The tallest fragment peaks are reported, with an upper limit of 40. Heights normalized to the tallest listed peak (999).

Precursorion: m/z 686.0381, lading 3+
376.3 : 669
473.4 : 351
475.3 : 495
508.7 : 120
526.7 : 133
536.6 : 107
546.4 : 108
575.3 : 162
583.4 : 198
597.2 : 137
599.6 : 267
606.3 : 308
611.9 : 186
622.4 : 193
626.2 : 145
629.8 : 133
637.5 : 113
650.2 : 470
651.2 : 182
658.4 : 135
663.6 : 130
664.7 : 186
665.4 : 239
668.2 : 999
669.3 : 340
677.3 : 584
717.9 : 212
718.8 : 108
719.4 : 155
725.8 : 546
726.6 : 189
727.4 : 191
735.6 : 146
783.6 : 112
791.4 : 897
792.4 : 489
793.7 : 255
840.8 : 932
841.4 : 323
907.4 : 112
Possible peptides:
#1 [TMT6plex]-TAM[Oxidation]SVMADLGDLMVK[TMT6plex] | 0.65
#2 [TMT6plex]-TAMSVM[Oxidation]ADLGDLMVK[TMT6plex] | 0.20
These differ only in where the modification sits.
Protein: 1-acyl-sn-glycerol-3-phosphate acyltransferase beta (Agpat2, Q8K3K7)
Protein positions: 148-162
Measured neutral mass: 2055.092 Da
Marked peaks, taking the likeliest candidate:
ion	m/z
y1	376.3
y2	475.3
b8^2	526.7
b9^2	583.4
y3	606.3
b10^2	611.9
y4	719.4
b12^2	725.8
b13^2	791.4
b14^2	840.8

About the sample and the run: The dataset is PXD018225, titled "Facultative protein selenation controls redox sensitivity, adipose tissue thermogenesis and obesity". Species: Mus musculus. The sample was digested using trypsin. MS/MS on LTQ Orbitrap Velos, fragmentation by CID. MS2 resolution: low (0.5 m/z tolerance).